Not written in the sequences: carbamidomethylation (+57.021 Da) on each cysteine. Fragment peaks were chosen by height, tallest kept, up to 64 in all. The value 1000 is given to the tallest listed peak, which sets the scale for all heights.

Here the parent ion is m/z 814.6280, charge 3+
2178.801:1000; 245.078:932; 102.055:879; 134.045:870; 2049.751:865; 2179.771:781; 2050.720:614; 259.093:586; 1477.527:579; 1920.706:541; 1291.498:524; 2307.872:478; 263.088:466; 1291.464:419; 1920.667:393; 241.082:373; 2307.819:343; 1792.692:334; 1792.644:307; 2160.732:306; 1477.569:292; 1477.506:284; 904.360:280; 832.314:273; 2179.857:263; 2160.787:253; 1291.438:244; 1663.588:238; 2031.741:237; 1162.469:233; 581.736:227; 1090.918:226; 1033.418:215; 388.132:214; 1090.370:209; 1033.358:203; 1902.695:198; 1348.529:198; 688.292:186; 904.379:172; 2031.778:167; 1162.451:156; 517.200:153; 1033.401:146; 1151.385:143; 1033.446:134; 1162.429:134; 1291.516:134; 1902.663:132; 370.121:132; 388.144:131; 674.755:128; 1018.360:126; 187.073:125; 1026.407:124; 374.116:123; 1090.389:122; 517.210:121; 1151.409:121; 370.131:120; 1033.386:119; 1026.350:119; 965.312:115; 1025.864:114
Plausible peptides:
* SERGEESEEEEGEGEEEEEED - 0.99
Mods: none
Chemical formula: C92H136N24O54
Monoisotopic mass: 2440.8634 Da
Share of listed intensity explained: 44%
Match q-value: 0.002
Precursor neutral mass: 2440.862 Da
Specificity: one end was not made by the enzyme
Labelled peaks:
y_2-H2O: 245.078
immonium E: 102.055
y_1: 134.045
b_19: 2179.771
b_18: 2050.720
b_11: 1291.498
y_2: 263.088
b_16: 1792.644
b_13: 1477.569
b_8: 904.360
b_15++: 832.314
b_15: 1663.588
b_10++: 581.736
EEE internal: 388.132
b_12: 1348.529
b_6: 688.292
b_10: 1162.451
b_9: 1033.401
y_10: 1151.385
EEE-H2O internal: 370.121
b_12++: 674.755
y_3-H2O: 374.116
b_19++: 1090.389
b_9++: 517.210
y_8: 965.312
b_18++: 1025.864

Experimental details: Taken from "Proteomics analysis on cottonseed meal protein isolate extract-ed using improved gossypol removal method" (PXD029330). Organism(s): Gossypium hirsutum. Recorded for this sample: material: cottonseed meal protein isolate; treatment: gossypol removal (phosphoric acid in ethanol). Protease: trypsin. Run on TripleTOF 6600.